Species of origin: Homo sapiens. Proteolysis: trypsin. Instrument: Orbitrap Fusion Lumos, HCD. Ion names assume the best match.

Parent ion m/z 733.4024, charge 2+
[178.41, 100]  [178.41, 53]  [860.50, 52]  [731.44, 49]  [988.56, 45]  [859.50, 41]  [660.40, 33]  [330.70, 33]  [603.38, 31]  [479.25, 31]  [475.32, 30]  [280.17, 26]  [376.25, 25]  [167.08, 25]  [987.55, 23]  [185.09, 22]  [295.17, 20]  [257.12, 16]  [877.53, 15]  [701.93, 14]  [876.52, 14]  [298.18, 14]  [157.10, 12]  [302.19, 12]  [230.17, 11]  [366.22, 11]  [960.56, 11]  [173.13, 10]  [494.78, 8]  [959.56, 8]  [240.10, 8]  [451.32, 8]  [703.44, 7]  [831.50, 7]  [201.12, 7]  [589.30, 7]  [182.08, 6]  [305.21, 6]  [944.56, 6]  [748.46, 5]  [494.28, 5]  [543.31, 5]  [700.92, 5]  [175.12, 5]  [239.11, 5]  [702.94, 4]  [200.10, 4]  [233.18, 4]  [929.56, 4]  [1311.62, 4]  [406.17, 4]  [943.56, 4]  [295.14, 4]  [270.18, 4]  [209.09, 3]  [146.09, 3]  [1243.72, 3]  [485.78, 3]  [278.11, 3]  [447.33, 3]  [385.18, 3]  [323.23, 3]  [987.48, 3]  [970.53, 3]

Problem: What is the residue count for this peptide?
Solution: Number of residues: 11.

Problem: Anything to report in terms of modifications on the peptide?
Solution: Yes, the peptide bears a TMTpro tag on the N-terminus.

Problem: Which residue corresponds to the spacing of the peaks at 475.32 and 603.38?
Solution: The gap is 128.06, which matches glutamine (Q), residue mass 128.06.

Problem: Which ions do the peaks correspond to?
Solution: 182.08 y1; 257.12 int QGA; 280.17 int PSL-H2O; 295.17 y2; 298.18 int PSL; 305.21 cleaved tag; 376.25 b1; 385.18 int QGAQ; 447.33 a2; 475.32 b2; 479.25 y4; 589.30 y5-H2O; 603.38 b3; 660.40 b4; 703.44 a5; 731.44 b5; 831.50 a6; 859.50 b6; 959.56 a7; 970.53 b7-NH3; 987.55 b7

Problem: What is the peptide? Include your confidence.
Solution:
1) (+304.21)-AVQGAQQPSLY, secure, 99%